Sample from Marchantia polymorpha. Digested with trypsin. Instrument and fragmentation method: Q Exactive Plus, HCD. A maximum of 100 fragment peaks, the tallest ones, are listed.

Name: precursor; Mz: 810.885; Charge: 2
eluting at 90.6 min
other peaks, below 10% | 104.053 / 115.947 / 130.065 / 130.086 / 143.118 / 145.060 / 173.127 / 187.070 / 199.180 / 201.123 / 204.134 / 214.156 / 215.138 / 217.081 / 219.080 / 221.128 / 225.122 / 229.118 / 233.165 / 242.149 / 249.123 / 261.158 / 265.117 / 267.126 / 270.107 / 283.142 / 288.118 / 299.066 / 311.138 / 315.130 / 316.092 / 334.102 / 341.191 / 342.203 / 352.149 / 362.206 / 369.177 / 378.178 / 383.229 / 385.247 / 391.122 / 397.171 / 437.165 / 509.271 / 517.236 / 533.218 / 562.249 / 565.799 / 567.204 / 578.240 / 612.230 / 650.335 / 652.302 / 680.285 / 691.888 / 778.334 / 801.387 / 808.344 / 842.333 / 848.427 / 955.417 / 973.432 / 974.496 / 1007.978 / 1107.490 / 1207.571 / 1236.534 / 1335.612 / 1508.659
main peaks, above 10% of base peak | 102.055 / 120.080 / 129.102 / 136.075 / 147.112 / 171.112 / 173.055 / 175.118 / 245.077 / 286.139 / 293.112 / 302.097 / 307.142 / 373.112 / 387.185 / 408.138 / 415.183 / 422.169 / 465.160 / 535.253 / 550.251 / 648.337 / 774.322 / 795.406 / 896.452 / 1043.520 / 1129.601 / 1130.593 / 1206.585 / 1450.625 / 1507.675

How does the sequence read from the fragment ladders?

With m/z 810.885 and charge 2+, the precursor has a neutral mass of 1619.755 Da.

y ladder (C-terminus first), start = water + proton (19.018):
y1 147.112: +128.094 = K
y2 307.142: +160.030 = C(+57.02)
y3 422.169: +115.027 = D
y4 535.253: +113.084 = L/I
y5 648.337: +113.084 = L/I
y6 795.406: +147.069 = F
y7 896.452: +101.046 = T
y8 1043.520: +147.068 = F
y9 1206.585: +163.065 = Y
y10 1335.612: +129.027 = E
y12 1507.675: +172.063 = a gap that fits D + G (order open)
Going from the last y ion to the whole peptide (MH+): 113.09 = L/I

b series, reading in from the N-terminus, initial value a proton (1.007):
b2 171.112: +170.105 = a gap that fits A + V, or G + L/I (order open)
b3 286.139: +115.027 = D
b4 415.183: +129.044 = E
b5 578.240: +163.057 = Y
b 973.432: +395.192 = a stretch that the mass alone does not identify

Across the two ladders, b 171.112 to the complement of y 1507.675: 57.02 = G

The matched sequence, IGDEYFTFIIDC(+57.02)K, has a theoretical mass of 1619.754 Da. Caveat: nothing in these steps tells L from I.

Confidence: very strong, 99%
Interpreted peaks: 147.112 [y1], 307.142 [y2], 422.169 [y3], 535.253 [y4], 648.337 [y5], 795.406 [y6], 896.452 [y7], 1043.520 [y8], 1206.585 [y9], 1335.612 [y10], 1507.675 [y12], 171.112 [b2], 286.139 [b3], 415.183 [b4], 578.240 [b5], 973.432 [b8], 129.102 [y1-18], 130.086 [y1-17], 397.171 [b4-18], 808.344 [b7-18], 955.417 [b8-18], 143.118 [a2], 387.185 [a4], 550.251 [a5], 145.060 [GD-28 internal], 173.055 [GD internal], 201.123 [ID-28 internal], 217.081 [DE-28 internal], 221.128 [FT-28 internal], 229.118 [ID internal], 233.165 [FI-28 internal], 245.077 [DE internal], 249.123 [FT internal], 261.158 [FI internal], 265.117 [EY-28 internal], 283.142 [YF-28 internal], 293.112 [EY internal], 302.097 [GDE internal], 311.138 [YF internal], 342.203 [IID internal], 362.206 [TFI internal], 408.138 [DEY internal], 465.160 [GDEY internal], 509.271 [FTFI internal], 102.055 [imm(E)], 120.080 [imm(F)], 136.075 [imm(Y)]